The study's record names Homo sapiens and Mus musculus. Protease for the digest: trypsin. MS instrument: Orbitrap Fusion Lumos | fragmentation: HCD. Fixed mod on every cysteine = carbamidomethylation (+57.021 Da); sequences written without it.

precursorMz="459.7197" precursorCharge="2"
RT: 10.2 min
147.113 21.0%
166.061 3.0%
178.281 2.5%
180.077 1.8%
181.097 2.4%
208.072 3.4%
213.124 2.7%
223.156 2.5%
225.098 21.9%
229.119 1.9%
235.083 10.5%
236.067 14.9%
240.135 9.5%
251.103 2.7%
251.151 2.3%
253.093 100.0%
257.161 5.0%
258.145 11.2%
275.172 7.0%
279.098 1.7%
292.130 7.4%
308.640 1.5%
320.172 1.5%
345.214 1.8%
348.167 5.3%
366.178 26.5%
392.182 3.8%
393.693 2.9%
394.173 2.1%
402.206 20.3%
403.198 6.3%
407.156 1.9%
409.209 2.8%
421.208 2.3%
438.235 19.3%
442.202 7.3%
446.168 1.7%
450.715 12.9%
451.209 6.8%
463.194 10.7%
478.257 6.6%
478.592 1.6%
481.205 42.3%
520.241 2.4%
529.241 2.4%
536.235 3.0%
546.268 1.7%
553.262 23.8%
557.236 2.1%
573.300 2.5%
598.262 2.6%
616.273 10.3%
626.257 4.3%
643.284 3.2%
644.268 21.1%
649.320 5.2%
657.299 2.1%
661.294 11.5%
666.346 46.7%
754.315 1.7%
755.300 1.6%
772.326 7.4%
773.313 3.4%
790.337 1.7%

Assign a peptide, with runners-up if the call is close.
DHIDYQK
Probability: 99%

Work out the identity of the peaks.
147.113: y(1)
223.156: int HI-28
225.098: a(2)
229.119: int ID
235.083: b(2)-18
251.103: int DY-28
251.151: int HI
253.093: b(2)
257.161: y(2)-18
258.145: y(2)-17
275.172: y(2)
279.098: int DY
292.130: int YQ
348.167: b(3)-18
366.178: b(3)
392.182: int IDY
393.693: y(6)-17^2
402.206: y(6)^2
407.156: int DYQ
421.208: y(3)-17
438.235: y(3)
450.715: precursor-18^2
451.209: precursor-17^2
463.194: b(4)-18
481.205: b(4)
520.241: int IDYQ
529.241: int HIDY
536.235: y(4)-17
553.262: y(4)
616.273: a(5)
626.257: b(5)-18
644.268: b(5)
649.320: y(5)-17
666.346: y(5)
754.315: b(6)-18
755.300: b(6)-17
772.326: b(6)

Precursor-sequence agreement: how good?
By calculation the m/z is 459.7194, which means an error of +0.6 ppm.

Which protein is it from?
E3 SUMO-protein ligase ZNF451 (ZNF451, Q9Y4E5, Homo sapiens), residues 69 to 75.

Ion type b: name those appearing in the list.
b2, b3, b4, b5 and b6.

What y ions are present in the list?
y1, y2, y3, y4, y5 and y6.